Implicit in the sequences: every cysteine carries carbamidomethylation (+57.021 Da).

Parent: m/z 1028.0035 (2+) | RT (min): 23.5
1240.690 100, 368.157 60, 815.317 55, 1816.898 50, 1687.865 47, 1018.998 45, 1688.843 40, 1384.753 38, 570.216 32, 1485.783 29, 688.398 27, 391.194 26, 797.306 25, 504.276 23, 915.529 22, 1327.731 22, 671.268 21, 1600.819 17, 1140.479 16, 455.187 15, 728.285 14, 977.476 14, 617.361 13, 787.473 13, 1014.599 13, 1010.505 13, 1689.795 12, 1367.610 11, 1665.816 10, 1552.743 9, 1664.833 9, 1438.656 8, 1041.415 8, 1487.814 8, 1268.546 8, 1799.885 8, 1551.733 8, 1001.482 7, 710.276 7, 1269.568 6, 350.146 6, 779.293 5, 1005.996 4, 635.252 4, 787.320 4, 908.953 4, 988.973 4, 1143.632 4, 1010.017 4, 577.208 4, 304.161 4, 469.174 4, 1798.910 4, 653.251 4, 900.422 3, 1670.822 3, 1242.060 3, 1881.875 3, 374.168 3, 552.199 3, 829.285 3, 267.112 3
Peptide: THESDTGSPEVQVALLSER, probability 99%
Calculated mass: 2053.9916 Da
Error: +0.4 ppm
Cleavages seen: 17 of 18
Protein match: Small ribosomal subunit protein uS15 (rpsO, Q1DAM2)
Order not fixed by the main ion series: E18-R19
Peak labels:
* 304.161 = y(2)+
* 350.146 = b(3)-H2O+
* 368.157 = b(3)+
* 374.168 = y(3)-NH3+
* 391.194 = y(3)+
* 455.187 = b(4)+
* 504.276 = y(4)+
* 552.199 = b(5)-H2O+
* 570.216 = b(5)+
* 617.361 = y(5)+
* 653.251 = b(6)-H2O+
* 671.268 = b(6)+
* 688.398 = y(6)+
* 710.276 = b(7)-H2O+
* 728.285 = b(7)+
* 787.320 = a(8)+
* 787.473 = y(7)+
* 797.306 = b(8)-H2O+
* 815.317 = b(8)+
* 908.953 = y(17)++
* 915.529 = y(8)+
* 977.476 = y(18)++
* 1014.599 = y(9)+
* 1018.998 = precursor-H2O++
* 1041.415 = b(10)+
* 1140.479 = b(11)+
* 1143.632 = y(10)+
* 1240.690 = y(11)+
* 1268.546 = b(12)+
* 1327.731 = y(12)+
* 1367.610 = b(13)+
* 1384.753 = y(13)+
* 1438.656 = b(14)+
* 1485.783 = y(14)+
* 1551.733 = b(15)+
* 1552.743 = b(15)+ iso1
* 1600.819 = y(15)+
* 1664.833 = b(16)+
* 1670.822 = y(16)-NH3+
* 1687.865 = y(16)+
* 1798.910 = y(17)-H2O+
* 1799.885 = y(17)-NH3+
* 1816.898 = y(17)+

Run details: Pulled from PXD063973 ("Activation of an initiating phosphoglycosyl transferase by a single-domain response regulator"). Sample: Myxococcus xanthus DK 1622. Sample conditions: strain: DK1622 background; material: cells. The protease here was trypsin. The instrument in this experiment was Orbitrap Exploris 480; ions were fragmented by HCD.